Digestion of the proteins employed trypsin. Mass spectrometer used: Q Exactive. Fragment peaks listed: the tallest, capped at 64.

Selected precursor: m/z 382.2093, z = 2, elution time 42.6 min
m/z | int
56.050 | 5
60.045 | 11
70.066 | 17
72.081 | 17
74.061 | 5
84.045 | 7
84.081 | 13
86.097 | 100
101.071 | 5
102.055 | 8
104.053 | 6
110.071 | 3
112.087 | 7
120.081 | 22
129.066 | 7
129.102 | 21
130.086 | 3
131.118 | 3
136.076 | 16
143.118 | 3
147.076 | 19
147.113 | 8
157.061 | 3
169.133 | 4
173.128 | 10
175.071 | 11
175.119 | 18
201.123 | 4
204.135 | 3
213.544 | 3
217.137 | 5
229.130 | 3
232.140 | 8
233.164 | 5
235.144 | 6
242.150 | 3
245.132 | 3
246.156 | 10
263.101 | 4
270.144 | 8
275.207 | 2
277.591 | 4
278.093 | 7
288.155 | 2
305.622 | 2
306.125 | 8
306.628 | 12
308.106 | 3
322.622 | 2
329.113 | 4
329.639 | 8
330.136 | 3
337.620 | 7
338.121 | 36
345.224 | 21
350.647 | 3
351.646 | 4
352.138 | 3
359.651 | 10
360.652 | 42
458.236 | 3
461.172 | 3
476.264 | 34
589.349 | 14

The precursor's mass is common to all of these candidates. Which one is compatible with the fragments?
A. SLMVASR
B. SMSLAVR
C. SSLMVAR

C; SSLMVAR.

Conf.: near certain, 99%
Peaks accounted for: 60.045 a1 | 72.081 immonium V | 86.097 immonium L/I | 104.053 immonium M | 112.087 immonium R-NH3 | 147.076 a2 | 157.061 b2-H2O | 173.128 internal-SL-CO | 175.071 b2 | 175.119 y1 | 201.123 internal-SL | 217.137 internal-LM-CO | 229.130 y2-NH3 | 245.132 internal-LM | 246.156 y2 | 270.144 b3-H2O | 288.155 b3 | 345.224 y3 | 476.264 y4 | 589.349 y5